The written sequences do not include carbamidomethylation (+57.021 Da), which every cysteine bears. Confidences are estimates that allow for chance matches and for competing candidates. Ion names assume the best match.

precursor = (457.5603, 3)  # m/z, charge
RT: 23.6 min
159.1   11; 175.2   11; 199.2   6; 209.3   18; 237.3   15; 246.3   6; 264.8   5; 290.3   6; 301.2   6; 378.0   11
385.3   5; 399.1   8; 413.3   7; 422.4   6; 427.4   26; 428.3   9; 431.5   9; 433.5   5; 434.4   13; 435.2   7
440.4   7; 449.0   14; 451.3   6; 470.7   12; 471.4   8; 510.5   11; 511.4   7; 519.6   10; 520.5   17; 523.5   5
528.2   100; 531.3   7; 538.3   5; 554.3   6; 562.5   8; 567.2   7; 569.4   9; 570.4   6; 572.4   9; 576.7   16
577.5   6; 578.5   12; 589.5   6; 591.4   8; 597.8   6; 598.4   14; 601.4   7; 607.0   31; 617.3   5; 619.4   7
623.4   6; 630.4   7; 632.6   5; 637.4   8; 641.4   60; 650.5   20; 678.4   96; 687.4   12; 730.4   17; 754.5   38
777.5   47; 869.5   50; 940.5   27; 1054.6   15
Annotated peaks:
y(4)	528.2
y(5)	641.4
y(7)	869.5
y(6)	754.5
y(11)²⁺	607.0
y(8)	940.5
y(12)²⁺	650.5
b(8)	730.4
y(9)	1054.6
y(10)²⁺	578.5
y(8)²⁺	470.7
b(2)	159.1
y(6)²⁺	378.0
y(1)	175.2
y(10)-H2O²⁺	569.4
y(2)	290.3
y(11)-H2O²⁺	597.8
y(5)-H2O	623.4
b(9)²⁺	422.4
y(4)²⁺	264.8
b(7)	617.3
Top hit: ASGTNADLITHDR (0.99)
Mods: none; Formula: C55H91N19O22; Monoisotopic mass: 1369.6586 Da; Bond coverage: 11 of 12; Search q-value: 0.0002

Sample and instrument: Experimental condition: run type: fraction series; organism: Candidatus Nanohaloarchaeum antarcticus with Halorubrum lacusprofundi (enrichment co-culture); material: cells (whole cell protein extract); extract: SDS-PAGE gel slice, in-gel trypsin digest; fraction: gel slice below 52 kDa. Digest: trypsin. MS/MS acquired on Orbitrap Fusion Lumos. Expect fragment mass errors of up to 0.5 m/z.